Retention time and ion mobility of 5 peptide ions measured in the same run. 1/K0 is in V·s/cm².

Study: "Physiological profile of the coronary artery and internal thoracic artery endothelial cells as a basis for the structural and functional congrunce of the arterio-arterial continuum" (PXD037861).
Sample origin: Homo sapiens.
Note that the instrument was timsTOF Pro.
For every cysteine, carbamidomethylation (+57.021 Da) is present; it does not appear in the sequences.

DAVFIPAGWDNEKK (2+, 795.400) RT 24.7 min; 1/K0 = 1.145
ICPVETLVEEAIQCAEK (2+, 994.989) RT 46.4 min; 1/K0 = 1.185
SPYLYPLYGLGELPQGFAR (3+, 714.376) RT 41.3 min; 1/K0 = 1.019
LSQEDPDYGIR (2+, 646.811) RT 14.0 min; 1/K0 = 0.959
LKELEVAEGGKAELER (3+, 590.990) RT 15.8 min; 1/K0 = 0.937